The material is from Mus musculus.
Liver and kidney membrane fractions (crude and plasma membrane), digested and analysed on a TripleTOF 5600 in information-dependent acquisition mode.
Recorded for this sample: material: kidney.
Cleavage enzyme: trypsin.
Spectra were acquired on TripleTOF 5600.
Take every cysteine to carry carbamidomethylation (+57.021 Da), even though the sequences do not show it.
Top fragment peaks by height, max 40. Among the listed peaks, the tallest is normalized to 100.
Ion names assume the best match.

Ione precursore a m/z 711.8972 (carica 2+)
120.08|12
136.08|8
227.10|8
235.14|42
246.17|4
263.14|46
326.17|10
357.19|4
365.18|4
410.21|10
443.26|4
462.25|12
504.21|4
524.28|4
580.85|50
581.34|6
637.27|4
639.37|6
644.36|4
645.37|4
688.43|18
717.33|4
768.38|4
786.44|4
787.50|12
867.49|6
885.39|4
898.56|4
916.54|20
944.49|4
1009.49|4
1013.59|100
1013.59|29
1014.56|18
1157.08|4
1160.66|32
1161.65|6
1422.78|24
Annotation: y4+ = 462.25 | y6+ = 688.43 | y7+ = 787.50 | y8+ = 916.54 | y9+ = 1013.59 | y10+ = 1160.66 | b2+ = 263.14 | b3+ = 410.21 | a2+ = 235.14 | internal PEVLLS = 639.37 | immonium F = 120.08 | immonium Y = 136.08
Proposed sequence: YVFPEVLLSEVK 0.99
Modified residues: none; Calculated mass: 1421.7806 Da; Mass error: -0.5 ppm; Explained intensity: 59%; Cleavages seen: 6 of 11; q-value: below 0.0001; Organism: Mus musculus; Observed mass: 1421.780 Da; Order taken from the database: Y1-V2, S9-K12